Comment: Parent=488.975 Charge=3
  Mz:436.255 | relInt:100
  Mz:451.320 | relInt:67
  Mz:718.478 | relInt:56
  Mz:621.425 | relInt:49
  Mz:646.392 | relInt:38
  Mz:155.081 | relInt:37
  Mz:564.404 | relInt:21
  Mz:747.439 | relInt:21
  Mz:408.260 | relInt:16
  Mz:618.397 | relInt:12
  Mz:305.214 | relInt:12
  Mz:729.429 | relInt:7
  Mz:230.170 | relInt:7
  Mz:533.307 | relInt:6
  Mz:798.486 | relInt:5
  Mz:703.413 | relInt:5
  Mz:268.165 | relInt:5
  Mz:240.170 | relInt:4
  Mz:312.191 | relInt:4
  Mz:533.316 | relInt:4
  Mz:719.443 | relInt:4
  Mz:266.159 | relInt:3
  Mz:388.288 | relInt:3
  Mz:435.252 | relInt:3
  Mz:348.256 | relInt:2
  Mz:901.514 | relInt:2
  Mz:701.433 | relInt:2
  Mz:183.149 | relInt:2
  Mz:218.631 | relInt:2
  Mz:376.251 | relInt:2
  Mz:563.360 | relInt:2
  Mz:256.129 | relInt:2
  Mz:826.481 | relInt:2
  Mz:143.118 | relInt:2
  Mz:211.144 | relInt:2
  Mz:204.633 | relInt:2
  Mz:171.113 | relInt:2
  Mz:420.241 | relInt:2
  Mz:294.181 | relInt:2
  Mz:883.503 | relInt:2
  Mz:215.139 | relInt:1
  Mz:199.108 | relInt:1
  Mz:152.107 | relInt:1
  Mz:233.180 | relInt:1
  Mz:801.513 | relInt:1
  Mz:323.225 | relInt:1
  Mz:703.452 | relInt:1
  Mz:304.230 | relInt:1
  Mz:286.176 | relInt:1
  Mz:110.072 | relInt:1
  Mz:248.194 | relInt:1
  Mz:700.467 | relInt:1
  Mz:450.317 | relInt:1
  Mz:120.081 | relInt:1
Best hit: [+304.2071]-MPLTPGIK[+304.2071]
Posterior probability: 0.99
PTMs: a TMTpro tag on the N-terminus and a TMTpro tag on K8
Monoisotopic mass: 1463.9031 Da
Explained intensity: 89%
Bonds covered: 7 of 7
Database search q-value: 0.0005
Species: Python bivittatus
Neutral mass: 1463.903 Da
Residues whose order the peaks leave open: none
Interpreted peaks: [(436.255, "b1"), (451.320, "y1"), (718.478, "y4"), (621.425, "y3"), (646.392, "b3"), (155.081, "PG internal"), (564.404, "y2"), (747.439, "b4"), (408.260, "a1"), (618.397, "a3"), (305.214, "tag ion"), (729.429, "b4-H2O"), (533.307, "b2"), (268.165, "PGI internal"), (312.191, "PLT internal"), (719.443, "a4"), (901.514, "b6"), (183.149, "PL-CO internal"), (256.129, "TPG internal"), (826.481, "b5-H2O"), (143.118, "GI-CO internal"), (211.144, "PL internal"), (171.113, "GI internal"), (294.181, "PLT-H2O internal"), (883.503, "b6-H2O"), (215.139, "LT internal"), (199.108, "TP internal"), (801.513, "y5-H2O"), (700.467, "y4-H2O")]

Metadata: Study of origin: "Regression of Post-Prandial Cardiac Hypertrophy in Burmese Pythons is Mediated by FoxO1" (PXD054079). The specimen is from Python bivittatus. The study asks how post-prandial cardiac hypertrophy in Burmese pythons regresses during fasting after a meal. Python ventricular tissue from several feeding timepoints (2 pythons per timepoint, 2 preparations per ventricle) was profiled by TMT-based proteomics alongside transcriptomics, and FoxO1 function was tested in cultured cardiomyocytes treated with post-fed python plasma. Sample conditions: material: heart ventricle tissue; mixed: pooled feeding timepoints (TMT multiplex). Proteins were subjected to digestion with trypsin. The data come from Q Exactive HF-X. The peak lists were processed by MaxQuant, which moves fragments of known charge to their 1+ m/z.